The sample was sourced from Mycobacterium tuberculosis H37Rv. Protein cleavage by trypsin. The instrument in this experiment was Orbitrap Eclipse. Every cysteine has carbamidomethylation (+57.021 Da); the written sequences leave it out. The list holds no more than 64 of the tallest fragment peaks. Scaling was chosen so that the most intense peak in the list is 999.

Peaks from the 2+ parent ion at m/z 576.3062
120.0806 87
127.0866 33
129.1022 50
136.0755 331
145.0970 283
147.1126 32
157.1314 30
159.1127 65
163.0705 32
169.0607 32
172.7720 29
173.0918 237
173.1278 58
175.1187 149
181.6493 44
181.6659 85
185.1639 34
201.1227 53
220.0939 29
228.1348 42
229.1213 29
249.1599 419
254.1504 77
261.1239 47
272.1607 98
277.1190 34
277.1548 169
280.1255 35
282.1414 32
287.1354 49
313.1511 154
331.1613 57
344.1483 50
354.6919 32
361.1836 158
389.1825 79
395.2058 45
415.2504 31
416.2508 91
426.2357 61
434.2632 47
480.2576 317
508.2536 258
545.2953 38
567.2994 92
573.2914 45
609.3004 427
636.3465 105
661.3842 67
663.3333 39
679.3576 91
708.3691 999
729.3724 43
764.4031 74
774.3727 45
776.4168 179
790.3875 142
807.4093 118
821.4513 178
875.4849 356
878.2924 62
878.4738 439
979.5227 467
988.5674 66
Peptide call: TATGIVEGFTR 0.99
Chemical formula: C50H82N14O17; Calculated mass: 1150.5982 Da; Error: -0.3 ppm; Intensity explained: 51%; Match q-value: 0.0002; Source protein: Carboxylic ester hydrolase (lipT, O53488); Protein positions: 20-30; Organism: Mycobacterium tuberculosis; Residues the ladder does not order: T1-A2, F9-T10
Peak identities: 175.1187 = y1; 480.2576 = y4; 609.3004 = y5; 708.3691 = y6; 354.6919 = y6(2+); 821.4513 = y7; 878.4738 = y8; 979.5227 = y9; 173.0918 = b2; 331.1613 = b4; 729.3724 = b8; 313.1511 = b4-H2O; 426.2357 = b5-H2O; 145.0970 = a2; 567.2994 = prec-H2O(2+); 254.1504 = internal TGI-H2O; 272.1607 = internal TGI; 120.0806 = immonium F
Likely interfering peptide: YLVDVQSVTK, charge 2, m/z 576.32; its peaks: 147.1126 = y1; 277.1548 = b2; 434.2632 = y4; 661.3842 = y6; 776.4168 = y7; 875.4849 = y8; 988.5674 = y9